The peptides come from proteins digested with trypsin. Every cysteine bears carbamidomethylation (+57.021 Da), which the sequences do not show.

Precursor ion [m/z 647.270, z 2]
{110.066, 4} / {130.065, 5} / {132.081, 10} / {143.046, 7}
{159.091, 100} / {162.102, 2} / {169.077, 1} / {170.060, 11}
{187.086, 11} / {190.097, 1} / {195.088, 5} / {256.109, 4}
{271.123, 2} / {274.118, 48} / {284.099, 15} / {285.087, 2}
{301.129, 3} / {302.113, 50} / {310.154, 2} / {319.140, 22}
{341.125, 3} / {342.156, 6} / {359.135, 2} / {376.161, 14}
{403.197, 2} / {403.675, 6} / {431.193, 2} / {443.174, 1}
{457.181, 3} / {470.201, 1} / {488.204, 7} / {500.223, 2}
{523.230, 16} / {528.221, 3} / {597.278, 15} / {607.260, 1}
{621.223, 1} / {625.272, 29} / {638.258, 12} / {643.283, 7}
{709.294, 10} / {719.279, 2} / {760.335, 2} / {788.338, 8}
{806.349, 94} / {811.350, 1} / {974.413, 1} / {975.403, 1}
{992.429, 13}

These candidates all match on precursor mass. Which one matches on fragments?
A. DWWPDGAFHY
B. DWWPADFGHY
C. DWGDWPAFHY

Option B.

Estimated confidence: 99%
Peak assignments: [(159.09, "W immonium"), (195.09, "internal-GH"), (274.12, "a2"), (284.10, "b2-H2O"), (301.13, "y2-H2O"), (302.11, "b2"), (319.14, "y2"), (342.16, "internal-FGH"), (376.16, "y3"), (403.68, "y7++"), (431.19, "internal-PADF"), (457.18, "internal-DFGH"), (470.20, "internal-WPAD"), (523.23, "y4"), (625.27, "internal-PADFGH"), (638.26, "y5"), (709.29, "y6"), (788.34, "y7-H2O"), (806.35, "y7"), (974.41, "y8-H2O"), (975.40, "b8"), (992.43, "y8")]